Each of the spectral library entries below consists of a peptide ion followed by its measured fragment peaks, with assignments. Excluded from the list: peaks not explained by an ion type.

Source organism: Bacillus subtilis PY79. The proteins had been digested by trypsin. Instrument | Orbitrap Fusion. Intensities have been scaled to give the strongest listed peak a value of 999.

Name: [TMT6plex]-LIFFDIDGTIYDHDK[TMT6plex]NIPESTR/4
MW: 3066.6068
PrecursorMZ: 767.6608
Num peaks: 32
110.071 124 H immonium
120.081 336 F immonium
136.076 60 Y immonium
175.119 73 y_1
230.171 289 whole tag
263.103 54 internal FD
315.260 52 a_1
343.255 255 b_1
363.199 93 y_3
428.345 42 a_2
456.339 401 b_2
572.270 50 y_5-NH3
575.414 52 a_3
589.296 326 y_5
603.408 519 b_3
702.378 46 y_6
750.477 122 b_4
816.421 55 y_7
865.504 999 b_5
978.587 54 b_6
1093.609 112 b_7
1150.632 69 b_8
1173.679 428 y_8
1233.668 78 b_9-H2O
1288.701 106 y_9
1425.768 578 y_10
1540.794 174 y_11
1685.844 46 y_12-H2O
1703.859 448 y_12
1816.937 114 y_13
1975.009 213 y_15
2090.035 144 y_16
Estimated confidence: very strong